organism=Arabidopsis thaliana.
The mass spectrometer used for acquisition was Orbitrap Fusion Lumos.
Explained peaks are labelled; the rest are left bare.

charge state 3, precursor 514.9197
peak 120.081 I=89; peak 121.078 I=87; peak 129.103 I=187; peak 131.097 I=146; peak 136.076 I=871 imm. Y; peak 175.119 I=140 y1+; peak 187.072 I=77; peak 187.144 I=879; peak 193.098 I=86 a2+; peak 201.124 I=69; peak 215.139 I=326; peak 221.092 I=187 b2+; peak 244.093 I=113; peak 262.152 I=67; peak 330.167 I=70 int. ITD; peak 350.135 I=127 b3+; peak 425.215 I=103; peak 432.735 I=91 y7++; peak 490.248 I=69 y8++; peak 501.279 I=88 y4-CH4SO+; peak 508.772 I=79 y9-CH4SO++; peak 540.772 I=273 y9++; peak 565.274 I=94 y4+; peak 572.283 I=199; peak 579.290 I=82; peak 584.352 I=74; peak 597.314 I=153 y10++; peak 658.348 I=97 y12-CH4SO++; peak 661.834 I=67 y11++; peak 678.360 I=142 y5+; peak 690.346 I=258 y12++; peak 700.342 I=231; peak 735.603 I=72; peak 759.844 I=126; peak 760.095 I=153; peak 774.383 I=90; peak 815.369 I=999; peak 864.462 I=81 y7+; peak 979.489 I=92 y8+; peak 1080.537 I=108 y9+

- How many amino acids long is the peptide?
  Residues: 13.

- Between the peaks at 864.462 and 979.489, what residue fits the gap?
  A difference of 115.027 is observed; it matches aspartate (D), residue mass 115.027.

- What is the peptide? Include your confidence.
  YGEITDSVIM[Oxidation]KDR
P(correct): 99%
Alternatives: nothing close

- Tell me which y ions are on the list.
  y1, y4, y5, y7, y8, y9, y10, y11 and y12.

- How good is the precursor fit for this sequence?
  The error is -1.5 ppm, given a calculated m/z of 514.9205.

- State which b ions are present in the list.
  b2 and b3.